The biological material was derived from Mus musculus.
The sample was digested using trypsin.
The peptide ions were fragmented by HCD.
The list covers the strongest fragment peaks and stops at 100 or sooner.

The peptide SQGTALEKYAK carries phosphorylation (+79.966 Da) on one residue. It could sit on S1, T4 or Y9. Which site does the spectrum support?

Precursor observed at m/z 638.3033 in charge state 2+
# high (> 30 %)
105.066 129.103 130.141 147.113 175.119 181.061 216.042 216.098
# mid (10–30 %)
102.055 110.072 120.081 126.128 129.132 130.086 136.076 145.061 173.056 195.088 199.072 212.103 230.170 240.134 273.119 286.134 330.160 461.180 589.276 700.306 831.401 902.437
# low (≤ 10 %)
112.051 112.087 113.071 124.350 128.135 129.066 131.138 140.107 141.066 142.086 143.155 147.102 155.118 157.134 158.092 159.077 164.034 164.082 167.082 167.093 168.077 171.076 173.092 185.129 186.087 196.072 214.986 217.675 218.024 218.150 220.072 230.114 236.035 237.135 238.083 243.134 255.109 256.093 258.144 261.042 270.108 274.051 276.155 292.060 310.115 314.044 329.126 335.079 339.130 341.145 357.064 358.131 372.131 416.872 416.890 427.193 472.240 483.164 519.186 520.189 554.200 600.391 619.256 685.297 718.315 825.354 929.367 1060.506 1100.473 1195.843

When tested against y3 at 461.180, y4 at 589.276 and y6 at 831.401, the placement at Y9 holds and the placement at T4 does not. Localization to Y9 is in line with b2 at 216.098, y3 at 461.180 and y4 at 589.276; localization to S1 is not. The position is Y9, as in SQGTALEKY(ph)AK.

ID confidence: 99%
Fragment ions: {"102.06": "imm. E", "129.10": "y1-H2O", "130.09": "y1-NH3", "136.08": "imm. Y", "147.11": "y1", "199.07": "b2-NH3", "212.10": "GTA-H2O internal", "216.04": "imm. Y(ph)", "216.10": "b2", "218.15": "y2", "230.11": "GTA internal", "255.11": "b3-H2O", "256.09": "b3-NH3", "273.12": "b3", "427.19": "b5-H2O", "461.18": "y3", "589.28": "y4", "700.31": "y5-H2O", "718.32": "y5", "831.40": "y6", "902.44": "y7", "1060.51": "y9"}